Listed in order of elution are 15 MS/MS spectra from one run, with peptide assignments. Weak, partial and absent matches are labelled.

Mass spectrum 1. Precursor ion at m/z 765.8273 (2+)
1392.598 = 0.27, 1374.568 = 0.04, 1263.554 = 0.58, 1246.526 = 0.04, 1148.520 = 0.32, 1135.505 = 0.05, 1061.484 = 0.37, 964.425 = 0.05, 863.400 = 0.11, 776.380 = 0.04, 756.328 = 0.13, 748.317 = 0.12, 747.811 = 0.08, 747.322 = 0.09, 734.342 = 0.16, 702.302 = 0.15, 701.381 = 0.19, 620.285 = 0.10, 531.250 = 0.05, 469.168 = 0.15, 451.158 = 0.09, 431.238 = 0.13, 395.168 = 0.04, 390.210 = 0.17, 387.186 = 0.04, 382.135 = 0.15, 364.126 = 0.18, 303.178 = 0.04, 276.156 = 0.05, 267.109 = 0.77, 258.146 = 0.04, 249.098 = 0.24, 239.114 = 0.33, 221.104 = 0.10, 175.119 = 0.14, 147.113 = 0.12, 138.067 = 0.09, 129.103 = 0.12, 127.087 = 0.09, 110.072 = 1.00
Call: HEDSPTESSEQGAR isolated at M+1 (confidence 0.99)
Modifications: none; Chemical formula: C59H92N20O28; Calculated monoisotopic mass: 1528.6390 Da; Matched intensity: 76%; Bond coverage: 10 of 13; Protein match: Apoptosis-stimulating of p53 protein 1 (Ppp1r13b, Q62415); Protein positions: 82-95; Species: Mus musculus
What each peak is:
imm. H: 110.072
y(1): 175.119
a(2): 239.114
b(2)-H2O: 249.098
b(2): 267.109
y(3): 303.178
b(3)-H2O: 364.126
b(3): 382.135
y(4): 431.238
b(4)-H2O: 451.158
b(4): 469.168
y(10)²⁺: 531.250
y(7): 734.342
p-H2O²⁺: 756.328
y(8): 863.400
y(9): 964.425
y(10): 1061.484
y(11): 1148.520
y(12)-NH3: 1246.526
y(12): 1263.554
y(13)-H2O: 1374.568
y(13): 1392.598

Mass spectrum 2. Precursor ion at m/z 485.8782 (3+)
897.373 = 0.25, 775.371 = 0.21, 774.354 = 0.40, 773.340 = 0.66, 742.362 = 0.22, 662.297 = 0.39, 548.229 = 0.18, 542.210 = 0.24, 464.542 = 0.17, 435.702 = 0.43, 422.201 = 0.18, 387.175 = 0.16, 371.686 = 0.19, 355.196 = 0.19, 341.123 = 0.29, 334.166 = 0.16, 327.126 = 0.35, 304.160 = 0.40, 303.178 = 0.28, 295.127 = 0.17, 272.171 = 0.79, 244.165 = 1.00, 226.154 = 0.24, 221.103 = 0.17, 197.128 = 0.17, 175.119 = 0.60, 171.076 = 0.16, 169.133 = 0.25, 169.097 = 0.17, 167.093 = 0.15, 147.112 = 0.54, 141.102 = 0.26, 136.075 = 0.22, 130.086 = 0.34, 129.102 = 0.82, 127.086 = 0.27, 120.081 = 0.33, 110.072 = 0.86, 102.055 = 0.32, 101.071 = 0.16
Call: [+57.0215]-M[+15.9949]HDSHLSSDEPK (confidence 0.15); or M[+15.9949]HDSH[+57.0215]LSSDEPK (confidence 0.10); or M[+15.9949]H[+57.0215]DSHLSSDEPK (confidence 0.10)
What each peak is, assuming the first:
imm. E: 102.055
imm. H: 110.072
y(1)-H2O: 129.102
y(1)-NH3: 130.086
y(1): 147.112
y(2)-H2O: 226.154
y(2): 244.165
b(5)²⁺: 341.123
y(3)-H2O: 355.196
p-CH4SO³⁺: 464.542
b(9)²⁺: 542.210
y(6): 662.297

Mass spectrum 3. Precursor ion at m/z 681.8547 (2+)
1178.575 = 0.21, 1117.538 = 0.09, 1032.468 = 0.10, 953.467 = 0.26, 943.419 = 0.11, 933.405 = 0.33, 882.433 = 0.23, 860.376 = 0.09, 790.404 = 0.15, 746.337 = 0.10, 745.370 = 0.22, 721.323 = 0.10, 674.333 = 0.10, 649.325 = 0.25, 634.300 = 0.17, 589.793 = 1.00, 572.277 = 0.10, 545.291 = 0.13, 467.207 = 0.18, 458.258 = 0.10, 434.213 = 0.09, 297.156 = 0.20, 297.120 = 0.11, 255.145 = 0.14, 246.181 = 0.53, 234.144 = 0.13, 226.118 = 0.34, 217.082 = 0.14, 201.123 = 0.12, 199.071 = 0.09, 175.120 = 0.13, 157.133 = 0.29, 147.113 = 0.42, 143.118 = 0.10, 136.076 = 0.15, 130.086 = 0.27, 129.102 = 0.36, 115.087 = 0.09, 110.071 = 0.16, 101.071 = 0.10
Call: ALPQAHAESPDVK (confidence 0.99)
Modifications: none; Chemical formula: C59H95N17O20; Calculated monoisotopic mass: 1361.6939 Da; Matched intensity: 66%; Bond coverage: 9 of 12; Protein match: Spectrin beta chain, non-erythrocytic 1 (Sptbn1, Q62261); Protein positions: 809-821; Species: Mus musculus; Specificity: one end was not made by the enzyme
What each peak is:
imm. Q: 101.071
imm. H: 110.071
y(1)-H2O: 129.102
y(1)-NH3: 130.086
y(1): 147.113
a(2): 157.133
ES-H2O internal: 199.071
ES internal: 217.082
PQ internal: 226.118
y(2): 246.181
PQA internal: 297.156
PQAH internal: 434.213
y(4): 458.258
y(5): 545.291
y(11)²⁺: 589.793
y(6): 674.333
y(7): 745.370
y(8): 882.433
y(9): 953.467
y(11): 1178.575

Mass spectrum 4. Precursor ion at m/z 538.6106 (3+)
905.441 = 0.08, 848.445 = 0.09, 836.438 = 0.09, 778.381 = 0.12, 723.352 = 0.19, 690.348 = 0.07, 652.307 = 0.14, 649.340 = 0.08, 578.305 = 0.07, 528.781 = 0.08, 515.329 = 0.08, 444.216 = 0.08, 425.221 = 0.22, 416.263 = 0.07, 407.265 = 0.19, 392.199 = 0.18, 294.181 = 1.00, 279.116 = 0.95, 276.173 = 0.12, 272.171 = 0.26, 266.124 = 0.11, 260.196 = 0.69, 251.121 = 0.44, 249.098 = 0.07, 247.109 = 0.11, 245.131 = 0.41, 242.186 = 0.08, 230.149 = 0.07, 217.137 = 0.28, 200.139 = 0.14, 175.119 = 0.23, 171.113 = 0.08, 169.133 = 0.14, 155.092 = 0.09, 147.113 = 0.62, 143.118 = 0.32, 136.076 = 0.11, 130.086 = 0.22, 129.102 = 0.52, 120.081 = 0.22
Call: HQALQAEIAGH[+57.0215]EPR (confidence 0.65); or HQALQAEIAGHE[+57.0215]PR (confidence 0.05)
What each peak is, assuming the first:
y(1): 175.119
b(2)-NH3: 249.098
b(2): 266.124
y(2): 272.171
b(5): 578.305
b(6): 649.340
y(6): 723.352
b(7): 778.381
y(7): 836.438

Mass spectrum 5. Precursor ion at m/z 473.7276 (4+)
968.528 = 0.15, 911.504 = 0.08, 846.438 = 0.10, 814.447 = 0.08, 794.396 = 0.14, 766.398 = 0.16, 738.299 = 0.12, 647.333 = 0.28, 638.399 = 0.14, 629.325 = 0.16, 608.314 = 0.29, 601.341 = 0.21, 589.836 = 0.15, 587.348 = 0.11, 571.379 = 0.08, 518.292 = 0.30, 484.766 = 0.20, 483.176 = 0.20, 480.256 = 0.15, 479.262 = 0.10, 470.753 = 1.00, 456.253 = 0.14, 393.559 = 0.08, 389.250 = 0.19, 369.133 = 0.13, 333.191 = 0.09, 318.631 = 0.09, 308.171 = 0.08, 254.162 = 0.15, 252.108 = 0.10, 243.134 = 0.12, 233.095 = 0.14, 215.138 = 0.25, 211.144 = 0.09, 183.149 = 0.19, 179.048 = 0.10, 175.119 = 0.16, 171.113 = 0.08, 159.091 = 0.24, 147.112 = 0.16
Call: C[+57.0215]AHNPTGVDPRPEQWK (confidence 0.90)
Modifications: carbamidomethylation on C1; Chemical formula: C81H122N26O25S; Calculated monoisotopic mass: 1890.8795 Da; Matched intensity: 37%; Bond coverage: 6 of 15; Protein match: Aspartate aminotransferase, mitochondrial (Got2, P05202); Protein positions: 212-227; Species: Mus musculus; Specificity: one end was not made by the enzyme
What each peak is:
y(1): 147.112
imm. W: 159.091
y(2): 333.191
b(3): 369.133
y(7)²⁺: 470.753
PRPE internal: 480.256
b(4): 483.176
PRPEQ internal: 608.314
b(7): 738.299
PRPEQW internal: 794.396

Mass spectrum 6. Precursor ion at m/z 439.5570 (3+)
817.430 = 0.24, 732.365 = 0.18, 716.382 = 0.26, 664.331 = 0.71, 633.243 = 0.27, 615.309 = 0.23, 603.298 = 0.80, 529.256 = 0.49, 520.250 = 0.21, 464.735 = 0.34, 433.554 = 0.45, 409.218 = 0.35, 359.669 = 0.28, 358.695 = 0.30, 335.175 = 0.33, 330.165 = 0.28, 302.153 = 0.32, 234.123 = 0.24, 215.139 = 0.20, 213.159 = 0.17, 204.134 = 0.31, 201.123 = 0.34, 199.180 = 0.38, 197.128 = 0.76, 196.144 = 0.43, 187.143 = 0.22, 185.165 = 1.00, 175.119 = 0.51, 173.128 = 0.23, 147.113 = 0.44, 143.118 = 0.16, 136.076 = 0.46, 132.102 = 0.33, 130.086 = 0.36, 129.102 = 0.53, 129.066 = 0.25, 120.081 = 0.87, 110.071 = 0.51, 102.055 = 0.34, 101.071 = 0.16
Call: QIEETLSH[+57.0215]FR (confidence 0.40)
What each peak is:
a(1): 101.071
imm. E: 102.055
imm. H: 110.071
imm. F: 120.081
y(1): 175.119
y(4)²⁺: 302.153
y(5)²⁺: 358.695
y(6)²⁺: 409.218
p-H2O³⁺: 433.554
y(7)-H2O²⁺: 464.735
y(8)-H2O²⁺: 529.256
y(4): 603.298
y(5): 716.382
y(6): 817.430

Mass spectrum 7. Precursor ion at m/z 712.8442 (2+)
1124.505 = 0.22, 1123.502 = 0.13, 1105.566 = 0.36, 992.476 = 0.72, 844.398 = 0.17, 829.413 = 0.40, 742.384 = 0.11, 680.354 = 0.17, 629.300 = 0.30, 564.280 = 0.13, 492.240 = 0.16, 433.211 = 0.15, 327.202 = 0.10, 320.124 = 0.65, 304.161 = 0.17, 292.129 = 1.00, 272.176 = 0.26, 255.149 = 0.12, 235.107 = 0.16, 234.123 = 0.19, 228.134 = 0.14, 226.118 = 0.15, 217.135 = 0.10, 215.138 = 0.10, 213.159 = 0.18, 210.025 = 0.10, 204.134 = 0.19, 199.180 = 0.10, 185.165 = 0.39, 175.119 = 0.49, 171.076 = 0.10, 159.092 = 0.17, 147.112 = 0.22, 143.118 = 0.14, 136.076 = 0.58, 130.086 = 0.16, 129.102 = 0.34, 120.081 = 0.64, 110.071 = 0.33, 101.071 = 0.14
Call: [+57.0215]-DFIYSLHSTER (confidence 0.55); or D[+57.0215]FIYSLHSTER (confidence 0.10)
What each peak is, assuming the first:
imm. H: 110.071
imm. F: 120.081
imm. Y: 136.076
y(1): 175.119
a(2): 292.129
y(2): 304.161
b(2): 320.124
b(3): 433.211
y(4): 492.240
y(5): 629.300
y(6): 742.384
y(7): 829.413
y(8): 992.476
y(9): 1105.566

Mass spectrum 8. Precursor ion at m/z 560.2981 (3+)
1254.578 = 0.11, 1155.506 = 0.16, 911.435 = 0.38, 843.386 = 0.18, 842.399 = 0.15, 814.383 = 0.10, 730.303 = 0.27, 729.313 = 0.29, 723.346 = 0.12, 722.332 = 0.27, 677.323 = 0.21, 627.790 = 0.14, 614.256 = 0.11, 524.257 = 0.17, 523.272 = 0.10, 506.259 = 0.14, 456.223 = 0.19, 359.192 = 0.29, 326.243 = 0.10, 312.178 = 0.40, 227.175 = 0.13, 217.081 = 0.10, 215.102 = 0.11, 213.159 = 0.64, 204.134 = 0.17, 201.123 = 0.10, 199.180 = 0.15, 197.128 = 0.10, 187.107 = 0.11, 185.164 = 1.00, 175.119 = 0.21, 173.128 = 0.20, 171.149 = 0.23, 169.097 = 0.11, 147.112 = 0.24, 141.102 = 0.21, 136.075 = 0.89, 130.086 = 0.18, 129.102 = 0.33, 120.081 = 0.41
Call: VLLVVDEPH[+57.0215]TDWAK (confidence 0.60); or VLLVVDEPHTD[+57.0215]WAK (confidence 0.10)
What each peak is, assuming the first:
y(1)-H2O: 129.102
y(1)-NH3: 130.086
y(1): 147.112
a(2): 185.164
y(2)-NH3: 201.123
b(2): 213.159
b(3): 326.243
y(7)²⁺: 456.223
y(10)²⁺: 627.790
y(11)²⁺: 677.323
y(6): 814.383
y(7): 911.435
y(9): 1155.506
y(10): 1254.578

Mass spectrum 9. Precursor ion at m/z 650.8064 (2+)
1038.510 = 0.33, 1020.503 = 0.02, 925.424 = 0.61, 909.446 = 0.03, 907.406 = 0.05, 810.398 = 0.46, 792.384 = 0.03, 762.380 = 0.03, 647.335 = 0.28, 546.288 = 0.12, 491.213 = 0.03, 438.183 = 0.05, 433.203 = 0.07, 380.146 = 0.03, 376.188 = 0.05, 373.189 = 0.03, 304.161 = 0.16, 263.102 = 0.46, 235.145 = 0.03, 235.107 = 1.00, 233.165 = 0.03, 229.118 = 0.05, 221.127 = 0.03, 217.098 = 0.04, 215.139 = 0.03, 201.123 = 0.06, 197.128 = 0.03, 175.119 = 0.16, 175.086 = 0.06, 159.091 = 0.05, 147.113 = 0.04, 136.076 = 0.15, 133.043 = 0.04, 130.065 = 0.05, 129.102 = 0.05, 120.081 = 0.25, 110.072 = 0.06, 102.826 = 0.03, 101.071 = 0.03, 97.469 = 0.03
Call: DFLN[+0.9840]YTLEER (confidence 0.99)
Modifications: deamidation on N4; Chemical formula: C58H85N13O21; Calculated monoisotopic mass: 1299.5983 Da; Matched intensity: 86%; Bond coverage: 8 of 9; Protein match: Solute carrier family 2, facilitated glucose transporter member 3 (Slc2a3, P32037); Protein positions: 40-49; Species: Mus musculus
What each peak is:
imm. F: 120.081
imm. Y: 136.076
y(1): 175.119
TL-H2O internal: 197.128
LN[+0.9840]-CO internal: 201.123
TL internal: 215.139
LN[+0.9840] internal: 229.118
a(2): 235.107
b(2): 263.102
y(2): 304.161
b(3): 376.188
N[+0.9840]YT internal: 380.146
y(3): 433.203
b(4): 491.213
y(4): 546.288
y(5): 647.335
y(6)-H2O: 792.384
y(6): 810.398
y(7)-H2O: 907.406
y(7): 925.424
y(8)-H2O: 1020.503
y(8): 1038.510

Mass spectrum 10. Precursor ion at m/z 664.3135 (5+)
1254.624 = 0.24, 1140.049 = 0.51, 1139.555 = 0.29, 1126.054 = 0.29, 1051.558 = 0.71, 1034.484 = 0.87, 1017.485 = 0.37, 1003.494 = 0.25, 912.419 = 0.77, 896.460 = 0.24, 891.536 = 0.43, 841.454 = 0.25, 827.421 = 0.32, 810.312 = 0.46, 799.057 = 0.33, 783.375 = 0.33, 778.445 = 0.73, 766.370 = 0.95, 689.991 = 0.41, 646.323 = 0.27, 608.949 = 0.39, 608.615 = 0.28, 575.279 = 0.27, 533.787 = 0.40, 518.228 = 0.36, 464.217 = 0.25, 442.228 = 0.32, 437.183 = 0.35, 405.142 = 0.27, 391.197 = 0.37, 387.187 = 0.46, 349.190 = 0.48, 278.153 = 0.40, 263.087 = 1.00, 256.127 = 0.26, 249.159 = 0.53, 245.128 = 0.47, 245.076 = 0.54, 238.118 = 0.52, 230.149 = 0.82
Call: TKPFPWGDGNHTLFHNPHVNPLPTGYEDE isolated at M+1 (confidence 0.15); or TKPFPWGDGNHTLFHNPHVN[+0.9840]PLPTGYEDE (confidence 0.15); or TKPFPWGDGNHTLFHN[+0.9840]PHVNPLPTGYEDE (confidence 0.10); or TKPFPWGDGN[+0.9840]HTLFHNPHVNPLPTGYEDE (confidence 0.10)
What each peak is, assuming the first:
b(2): 230.149
y(2)-H2O: 245.076
y(2): 263.087
b(20)³⁺: 766.370
y(7): 810.312
b(8)-NH3: 912.419
b(20)-H2O²⁺: 1140.049

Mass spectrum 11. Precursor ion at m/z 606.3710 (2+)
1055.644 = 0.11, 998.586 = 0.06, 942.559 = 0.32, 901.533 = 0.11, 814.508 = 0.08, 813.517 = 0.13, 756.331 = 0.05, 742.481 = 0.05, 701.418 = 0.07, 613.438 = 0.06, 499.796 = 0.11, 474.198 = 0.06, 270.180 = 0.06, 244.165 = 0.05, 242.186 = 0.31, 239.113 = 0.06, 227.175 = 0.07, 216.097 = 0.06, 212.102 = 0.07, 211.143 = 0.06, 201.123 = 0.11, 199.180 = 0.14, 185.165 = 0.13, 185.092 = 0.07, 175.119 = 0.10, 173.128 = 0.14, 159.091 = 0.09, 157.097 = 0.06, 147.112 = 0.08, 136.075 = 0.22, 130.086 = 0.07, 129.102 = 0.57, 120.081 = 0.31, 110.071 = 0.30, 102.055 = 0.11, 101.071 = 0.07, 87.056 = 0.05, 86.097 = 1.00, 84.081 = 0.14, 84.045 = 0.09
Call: [+57.0215]-VLEAELLVLR (confidence 0.85)
Modifications: carbamidomethylation on the N-terminus; Chemical formula: C55H98N14O16; Calculated monoisotopic mass: 1210.7285 Da; Matched intensity: 55%; Bond coverage: 6 of 9; Protein match: Neurofilament light polypeptide (Nefl, P08551); Protein positions: 117-126; Species: Mus musculus
What each peak is:
imm. E-H2O: 84.045
imm. L/I: 86.097
imm. E: 102.055
a(1): 129.102
b(1): 157.097
y(1): 175.119
LL-CO internal: 199.180
LL internal: 227.175
a(2): 242.186
b(2): 270.180
y(5): 613.438
y(6): 742.481
y(7): 813.517
y(8): 942.559
y(9): 1055.644

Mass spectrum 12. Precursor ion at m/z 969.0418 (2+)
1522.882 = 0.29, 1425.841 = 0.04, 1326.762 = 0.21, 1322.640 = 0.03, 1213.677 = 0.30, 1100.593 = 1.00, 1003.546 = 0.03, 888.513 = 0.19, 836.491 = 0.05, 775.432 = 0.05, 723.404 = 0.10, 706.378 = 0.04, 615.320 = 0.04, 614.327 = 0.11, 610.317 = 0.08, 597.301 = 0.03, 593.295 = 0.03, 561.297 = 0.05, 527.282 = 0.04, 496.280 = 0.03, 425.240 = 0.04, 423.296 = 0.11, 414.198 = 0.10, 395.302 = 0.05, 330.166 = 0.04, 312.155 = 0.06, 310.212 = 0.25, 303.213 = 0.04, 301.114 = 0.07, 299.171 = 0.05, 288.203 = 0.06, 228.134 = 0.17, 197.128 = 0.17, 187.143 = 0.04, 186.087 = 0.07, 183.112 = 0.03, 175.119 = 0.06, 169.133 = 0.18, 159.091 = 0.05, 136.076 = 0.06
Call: INADPVLLPN[+0.9840]ITLGSEIR isolated at M+1 (confidence 0.90)
Modifications: deamidation on N10; Chemical formula: C86H146N22O28; Calculated monoisotopic mass: 1935.0677 Da; Matched intensity: 88%; Bond coverage: 13 of 17; Protein match: Metabotropic glutamate receptor 1 (Grm1, P97772); Protein positions: 89-106; Species: Mus musculus
What each peak is:
PV-CO internal: 169.133
y(1): 175.119
NA internal: 186.087
PV internal: 197.128
b(2): 228.134
y(2): 288.203
b(3): 299.171
NAD internal: 301.114
PVL internal: 310.212
DPV internal: 312.155
N[+0.9840]IT internal: 330.166
b(4): 414.198
PVLL internal: 423.296
DPVL internal: 425.240
y(5): 561.297
b(6)-NH3: 593.295
b(6): 610.317
b(7)-NH3: 706.378
b(7): 723.404
y(7): 775.432
b(8): 836.491
y(8): 888.513
y(9): 1003.546
y(10): 1100.593
y(11): 1213.677
y(12): 1326.762
y(13): 1425.841
y(14): 1522.882

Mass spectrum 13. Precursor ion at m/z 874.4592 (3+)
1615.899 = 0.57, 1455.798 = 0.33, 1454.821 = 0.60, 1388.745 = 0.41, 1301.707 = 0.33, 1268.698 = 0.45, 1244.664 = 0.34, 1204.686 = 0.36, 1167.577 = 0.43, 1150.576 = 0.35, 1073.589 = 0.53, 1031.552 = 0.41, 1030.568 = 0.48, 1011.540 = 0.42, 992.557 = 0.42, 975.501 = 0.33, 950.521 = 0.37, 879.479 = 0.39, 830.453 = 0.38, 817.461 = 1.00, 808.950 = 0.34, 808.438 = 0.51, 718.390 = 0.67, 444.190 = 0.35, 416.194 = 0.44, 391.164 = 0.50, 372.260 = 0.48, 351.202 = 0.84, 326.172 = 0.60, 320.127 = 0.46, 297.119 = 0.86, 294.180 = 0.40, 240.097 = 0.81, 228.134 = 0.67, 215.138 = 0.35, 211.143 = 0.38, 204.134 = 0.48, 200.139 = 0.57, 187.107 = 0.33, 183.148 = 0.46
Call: NLWGPEQATGLPLDVNVVALLMN[+0.9840]R (confidence 0.80)
What each peak is:
a(2): 200.139
b(2): 228.134
PLD internal: 326.172
y(6): 718.390
y(7): 817.461
y(9): 1030.568
b(11): 1167.577
y(11): 1244.664

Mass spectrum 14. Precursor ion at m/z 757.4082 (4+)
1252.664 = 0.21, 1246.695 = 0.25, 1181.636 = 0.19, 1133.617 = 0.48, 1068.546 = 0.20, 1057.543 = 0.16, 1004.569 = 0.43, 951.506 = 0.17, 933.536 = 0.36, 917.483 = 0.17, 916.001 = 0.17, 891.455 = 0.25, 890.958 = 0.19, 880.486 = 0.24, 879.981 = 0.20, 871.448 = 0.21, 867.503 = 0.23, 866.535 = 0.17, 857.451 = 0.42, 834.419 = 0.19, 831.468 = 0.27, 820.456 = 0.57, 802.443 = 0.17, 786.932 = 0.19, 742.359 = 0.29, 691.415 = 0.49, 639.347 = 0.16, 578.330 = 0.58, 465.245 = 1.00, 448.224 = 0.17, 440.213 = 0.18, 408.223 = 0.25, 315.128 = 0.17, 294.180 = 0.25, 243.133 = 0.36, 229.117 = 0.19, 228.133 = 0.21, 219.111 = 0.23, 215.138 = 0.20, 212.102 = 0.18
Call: AFSTTIHVPNIATGEQLLEALELLGNFK (confidence 0.99)
Modifications: none; Chemical formula: C138H220N34O42; Calculated monoisotopic mass: 3025.6124 Da; Matched intensity: 73%; Bond coverage: 16 of 27; Protein match: Vesicle-fusing ATPase (Nsf, P46460); Protein positions: 660-687; Species: Mus musculus; Specificity: one end was not made by the enzyme
What each peak is:
PN internal: 212.102
TI internal: 215.138
b(2): 219.111
NI internal: 228.133
LE internal: 243.133
y(2): 294.180
GEQ internal: 315.128
y(3): 408.223
y(4)-NH3: 448.224
y(4): 465.245
y(5): 578.330
y(6): 691.415
y(7)-H2O: 802.443
y(7): 820.456
b(16)²⁺: 834.419
b(8): 857.451
b(17)²⁺: 890.958
b(17)²⁺ M+1: 891.455
y(8): 933.536
y(9): 1004.569
b(10): 1068.546
y(10): 1133.617
b(11): 1181.636
y(11): 1246.695
b(12): 1252.664

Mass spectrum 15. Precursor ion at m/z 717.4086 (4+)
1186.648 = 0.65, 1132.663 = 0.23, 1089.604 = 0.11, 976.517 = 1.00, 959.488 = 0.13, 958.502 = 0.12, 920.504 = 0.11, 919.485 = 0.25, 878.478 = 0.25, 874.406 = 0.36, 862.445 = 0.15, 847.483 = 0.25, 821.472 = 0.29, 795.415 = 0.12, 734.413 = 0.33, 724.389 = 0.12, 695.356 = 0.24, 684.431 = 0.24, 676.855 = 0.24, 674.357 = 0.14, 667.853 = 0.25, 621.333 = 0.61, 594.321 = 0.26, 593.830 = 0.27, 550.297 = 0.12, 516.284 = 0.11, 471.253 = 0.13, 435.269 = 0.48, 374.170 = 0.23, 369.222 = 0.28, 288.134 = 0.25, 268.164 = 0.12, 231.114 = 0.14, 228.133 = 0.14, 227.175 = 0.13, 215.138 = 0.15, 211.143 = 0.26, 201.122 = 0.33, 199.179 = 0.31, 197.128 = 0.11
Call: VGMLSAVPHLVM[+15.9949]TIIVPIGGQIADFLR isolated at M+3 (confidence 0.65); or VGM[+15.9949]LSAVPHLVMTIIVPIGGQIADFLR isolated at M+3 (confidence 0.20)
Protein match: Vesicular glutamate transporter 2 (Slc17a6, Q8BLE7); Protein positions: 348-374; Species: Mus musculus
What each peak is, assuming the first:
VP internal: 197.128
II-CO internal: 199.179
LS internal: 201.122
PI internal: 211.143
TI internal: 215.138
II internal: 227.175
IGG internal: 228.133
AVP internal: 268.164
b(3): 288.134
y(3): 435.269
y(4): 550.297
y(11)²⁺: 593.830
y(5): 621.333
b(13)-H2O²⁺: 667.853
b(13)²⁺: 676.855
PHLVM[+15.9949]T internal: 695.356
b(14)-H2O²⁺: 724.389
y(6): 734.413
y(8): 919.485
y(9)-H2O: 958.502
y(9)-NH3: 959.488
y(9): 976.517
y(10): 1089.604
y(11): 1186.648

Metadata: Sample: Mus musculus. Experimental condition: genotype: wild type. The digestion used trypsin. For these measurements the instrument was Q Exactive Plus and fragmentation was done by HCD.